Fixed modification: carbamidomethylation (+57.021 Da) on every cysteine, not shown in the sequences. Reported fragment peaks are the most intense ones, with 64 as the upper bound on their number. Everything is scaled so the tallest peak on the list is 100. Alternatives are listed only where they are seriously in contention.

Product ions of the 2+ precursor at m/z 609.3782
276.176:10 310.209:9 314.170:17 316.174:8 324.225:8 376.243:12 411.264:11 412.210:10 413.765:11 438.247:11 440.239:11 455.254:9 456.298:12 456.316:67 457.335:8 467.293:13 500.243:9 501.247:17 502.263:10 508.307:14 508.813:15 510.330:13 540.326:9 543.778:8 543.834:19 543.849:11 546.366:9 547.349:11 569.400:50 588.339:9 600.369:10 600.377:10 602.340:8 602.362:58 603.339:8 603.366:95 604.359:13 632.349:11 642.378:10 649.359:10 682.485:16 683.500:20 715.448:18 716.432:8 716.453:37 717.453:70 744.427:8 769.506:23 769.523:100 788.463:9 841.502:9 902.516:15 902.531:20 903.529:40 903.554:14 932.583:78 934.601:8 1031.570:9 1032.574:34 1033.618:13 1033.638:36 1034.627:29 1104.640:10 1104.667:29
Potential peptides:
  LATYSLLPIVK - almost certain
Theoretical neutral mass: 1216.7431 Da
Intensity explained: 35%
Bond coverage: 7 of 10
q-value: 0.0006
Protein match: Isocitrate dehydrogenase (NADP(+)) (NEF87_000071, A0ABY6HMJ4)
Protein positions: 19-29
Observed mass: 1216.742 Da
Order taken from the database: P8-K11
Assignments: 411.26 -> int(SLLP), 456.32 -> y4, 508.31 -> y9-H2O++, 508.81 -> y9-NH3++, 543.83 -> y10-H2O++, 569.40 -> y5, 600.38 -> parent-H2O++, 649.36 -> b6, 682.49 -> y6, 744.43 -> b7-H2O, 769.52 -> y7, 932.58 -> y8, 1033.64 -> y9, 1104.67 -> y10

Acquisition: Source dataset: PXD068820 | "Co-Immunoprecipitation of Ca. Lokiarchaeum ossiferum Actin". Material from Candidatus Lokiarchaeum ossiferum was analysed. Digestion was done with trypsin. Data were collected on timsTOF HT.